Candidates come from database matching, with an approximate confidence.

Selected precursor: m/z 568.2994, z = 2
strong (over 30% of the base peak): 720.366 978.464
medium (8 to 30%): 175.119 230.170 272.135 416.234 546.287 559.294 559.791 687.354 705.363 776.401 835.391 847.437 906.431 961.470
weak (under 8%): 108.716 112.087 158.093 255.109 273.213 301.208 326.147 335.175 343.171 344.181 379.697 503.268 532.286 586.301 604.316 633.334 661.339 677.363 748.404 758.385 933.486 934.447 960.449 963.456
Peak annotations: [(175.119, "y1 +R"), (532.286, "y5"), (633.334, "y6 +T"), (720.366, "y7 +S"), (835.391, "y8 +D"), (301.208, "b1 +(+229.16)-A"), (416.234, "b2 +D"), (503.268, "b3 +S"), (604.316, "b4 +T"), (705.363, "b5 +T"), (776.401, "b6 +A"), (847.437, "b7 +A"), (158.093, "y1-NH3"), (272.135, "y2-NH3"), (343.171, "y3-NH3"), (586.301, "b4-H2O"), (687.354, "b5-H2O"), (758.385, "b6-H2O"), (273.213, "a1"), (748.404, "a6"), (559.294, "parent-H2O²⁺"), (559.791, "parent-NH3²⁺"), (112.087, "Imm-R-NH3"), (230.170, "intact tag")]
Best match: (+229.16)-ADSTTAANR (prob. 99%)
Modified residues: a TMT 6/10/11-plex tag on the N-terminus
Formula: C42[13C]4H79N14[15N]O18
Monoisotopic mass: 1134.5832 Da
Mass error: +0.9 ppm
Explained intensity: 59%
Protein match: Uncharacterized protein (CHLRE_18g750047v5, A0A2K3CNK7)
Residues: 2485-2493
Observed mass: 1134.584 Da
Order not shown by the fragments: none

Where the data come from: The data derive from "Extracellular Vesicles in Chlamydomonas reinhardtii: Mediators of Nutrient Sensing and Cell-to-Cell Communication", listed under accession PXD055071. Species sampled: Chlamydomonas reinhardtii. The sample: material: extracellular vesicles from culture medium. The sample was digested using trypsin. Setup: Orbitrap Fusion, HCD.